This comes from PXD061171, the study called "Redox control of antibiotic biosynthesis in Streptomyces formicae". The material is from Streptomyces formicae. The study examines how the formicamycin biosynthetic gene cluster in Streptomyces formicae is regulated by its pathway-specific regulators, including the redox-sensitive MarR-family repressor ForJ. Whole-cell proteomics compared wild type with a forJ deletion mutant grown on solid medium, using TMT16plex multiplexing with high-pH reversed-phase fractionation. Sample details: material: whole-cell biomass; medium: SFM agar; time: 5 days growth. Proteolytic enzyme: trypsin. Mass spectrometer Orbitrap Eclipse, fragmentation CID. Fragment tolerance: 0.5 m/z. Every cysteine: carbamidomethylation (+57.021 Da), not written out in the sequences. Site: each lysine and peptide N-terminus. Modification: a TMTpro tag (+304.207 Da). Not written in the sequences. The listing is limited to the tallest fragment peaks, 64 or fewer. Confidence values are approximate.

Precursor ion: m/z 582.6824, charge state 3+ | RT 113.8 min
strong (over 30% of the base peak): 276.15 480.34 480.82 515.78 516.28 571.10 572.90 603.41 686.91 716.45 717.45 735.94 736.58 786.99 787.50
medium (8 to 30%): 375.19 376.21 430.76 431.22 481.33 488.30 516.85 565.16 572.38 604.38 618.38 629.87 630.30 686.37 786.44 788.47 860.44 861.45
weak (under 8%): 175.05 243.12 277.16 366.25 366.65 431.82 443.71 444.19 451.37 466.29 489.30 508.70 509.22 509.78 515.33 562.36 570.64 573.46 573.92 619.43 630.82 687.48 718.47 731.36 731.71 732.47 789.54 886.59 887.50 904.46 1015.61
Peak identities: 175.05 -> y1 | 276.15 -> y2 | 375.19 -> y3 | 488.30 -> y4 | 603.41 -> y5 | 716.45 -> y6 | 787.50 -> y7 | 886.59 -> y8 | 443.71 -> y8^2 | 1015.61 -> y9 | 565.16 -> y10^2 | 618.38 -> b3 | 731.36 -> b4 | 860.44 -> b5 | 430.76 -> b5^2 | 480.34 -> b6^2 | 515.78 -> b7^2 | 572.38 -> b8^2 | 629.87 -> b9^2 | 686.37 -> b10^2 | 735.94 -> b11^2 | 786.44 -> b12^2 | 376.21 -> y3+i | 489.30 -> y4+i | 604.38 -> y5+i | 619.43 -> b3+i | 788.47 -> y7+i
What it could be: {"EAILEVAIDLVTR": "secure, 99%"}
Modifications: only the fixed ones | Formula: C72[13C]7H137N17[15N]2O24 | Monoisotopic mass: 1745.0259 Da | Error: -0.3 ppm | Bonds covered: 10 of 12 | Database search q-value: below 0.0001 | Protein match: Transcriptional regulator, TetR family (KY5_4496c, A0A291QDF3) | Location: 176-188 | Protein's organism: Streptomyces formicae